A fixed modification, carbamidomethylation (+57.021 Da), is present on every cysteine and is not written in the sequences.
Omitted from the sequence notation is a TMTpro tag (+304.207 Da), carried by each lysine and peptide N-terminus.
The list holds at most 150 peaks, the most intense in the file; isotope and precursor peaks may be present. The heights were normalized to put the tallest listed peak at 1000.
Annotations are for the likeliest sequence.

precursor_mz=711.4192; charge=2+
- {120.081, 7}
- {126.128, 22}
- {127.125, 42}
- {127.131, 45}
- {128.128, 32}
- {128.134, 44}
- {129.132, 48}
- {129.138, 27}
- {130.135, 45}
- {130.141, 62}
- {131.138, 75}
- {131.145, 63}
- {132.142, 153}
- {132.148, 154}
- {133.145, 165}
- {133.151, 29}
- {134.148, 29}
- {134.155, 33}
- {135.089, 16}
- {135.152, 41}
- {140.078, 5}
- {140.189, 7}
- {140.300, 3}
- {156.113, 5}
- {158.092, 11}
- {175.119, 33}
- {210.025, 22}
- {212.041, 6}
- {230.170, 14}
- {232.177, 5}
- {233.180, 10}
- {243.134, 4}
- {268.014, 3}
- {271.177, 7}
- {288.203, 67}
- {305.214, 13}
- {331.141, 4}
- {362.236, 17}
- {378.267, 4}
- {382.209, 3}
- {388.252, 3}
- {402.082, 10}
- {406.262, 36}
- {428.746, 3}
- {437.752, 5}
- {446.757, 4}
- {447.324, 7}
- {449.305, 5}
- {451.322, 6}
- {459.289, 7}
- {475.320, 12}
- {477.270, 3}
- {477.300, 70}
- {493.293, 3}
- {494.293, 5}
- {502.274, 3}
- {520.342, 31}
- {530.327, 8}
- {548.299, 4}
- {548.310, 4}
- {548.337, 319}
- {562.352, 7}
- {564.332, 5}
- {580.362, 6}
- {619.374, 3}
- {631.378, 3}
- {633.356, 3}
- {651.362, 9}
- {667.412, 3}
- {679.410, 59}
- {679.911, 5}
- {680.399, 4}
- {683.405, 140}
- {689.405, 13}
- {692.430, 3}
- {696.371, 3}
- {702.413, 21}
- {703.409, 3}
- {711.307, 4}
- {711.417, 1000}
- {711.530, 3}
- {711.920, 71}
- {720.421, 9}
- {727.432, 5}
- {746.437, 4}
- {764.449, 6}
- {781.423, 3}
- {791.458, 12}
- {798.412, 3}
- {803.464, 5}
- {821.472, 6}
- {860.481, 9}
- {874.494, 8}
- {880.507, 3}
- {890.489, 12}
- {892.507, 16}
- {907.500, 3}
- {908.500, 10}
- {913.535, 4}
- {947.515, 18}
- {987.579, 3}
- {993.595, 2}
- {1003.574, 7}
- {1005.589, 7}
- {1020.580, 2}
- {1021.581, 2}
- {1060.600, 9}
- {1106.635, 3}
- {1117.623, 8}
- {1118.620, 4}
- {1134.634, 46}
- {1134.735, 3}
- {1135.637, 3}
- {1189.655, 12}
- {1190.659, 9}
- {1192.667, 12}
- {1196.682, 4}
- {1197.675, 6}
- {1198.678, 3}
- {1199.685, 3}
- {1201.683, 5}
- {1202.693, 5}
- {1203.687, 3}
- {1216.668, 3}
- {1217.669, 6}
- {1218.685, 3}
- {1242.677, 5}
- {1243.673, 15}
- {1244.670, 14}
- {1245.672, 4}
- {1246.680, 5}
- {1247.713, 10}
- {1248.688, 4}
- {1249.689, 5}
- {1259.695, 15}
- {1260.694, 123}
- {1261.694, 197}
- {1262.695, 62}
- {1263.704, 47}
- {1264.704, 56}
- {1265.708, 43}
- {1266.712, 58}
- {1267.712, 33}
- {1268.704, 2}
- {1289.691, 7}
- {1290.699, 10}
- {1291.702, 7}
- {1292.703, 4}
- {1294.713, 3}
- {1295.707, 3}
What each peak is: 175.12 -> y1 +R, 288.20 -> y2 +L, 530.33 -> y4 +LE, 631.38 -> y5 +T, 702.41 -> y6 +A, 803.46 -> y7 +T, 860.48 -> y8 +G, 947.52 -> y9 +S, 1060.60 -> y10 +L, 362.24 -> b1 +G, 475.32 -> b2 +L, 562.35 -> b3 +S, 619.37 -> b4 +G, 720.42 -> b5 +T, 791.46 -> b6 +A, 892.51 -> b7 +T, 1005.59 -> b8 +L, 1134.63 -> b9 +E, 1247.71 -> b10 +L, 158.09 -> y1-17, 271.18 -> y2-17, 874.49 -> b7-18, 987.58 -> b8-18, 447.32 -> a2, 692.43 -> a5, 1106.64 -> a9, 711.42 -> precursor(2+), 305.21 -> whole tag, 126.13 -> tag reporter, 127.13 -> tag reporter, 127.13 -> tag reporter, 128.13 -> tag reporter, 128.13 -> tag reporter, 129.13 -> tag reporter, 129.14 -> tag reporter, 130.14 -> tag reporter, 130.14 -> tag reporter, 131.14 -> tag reporter, 131.15 -> tag reporter, 132.14 -> tag reporter, 132.15 -> tag reporter, 133.15 -> tag reporter, 133.15 -> tag reporter, 134.15 -> tag reporter, 134.16 -> tag reporter, 135.15 -> tag reporter, 711.92 -> precursor(2+) 13C, 1135.64 -> b9 13C
First choice: GLSGTATLELR
Probability correct: 99%
Formula: C55[13C]7H109N15[15N]2O20; Theoretical neutral mass: 1420.8210 Da; Share of listed intensity explained: 59%; Bond coverage: 10 of 10; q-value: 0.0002; From protein: Aminopeptidase B (Rnpep, Q8VCT3); Residues: 58-68; Organism: Mus musculus; Neutral mass: 1420.824 Da; Residues whose order the peaks leave open: none

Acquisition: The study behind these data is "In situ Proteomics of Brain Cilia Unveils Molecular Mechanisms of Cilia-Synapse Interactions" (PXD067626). Organism of origin: Mus musculus. Sample conditions: extract: streptavidin-enriched biotinylated proteins; fraction: fraction 6. The proteins underwent trypsin digestion. The spectra were recorded with HCD fragmentation.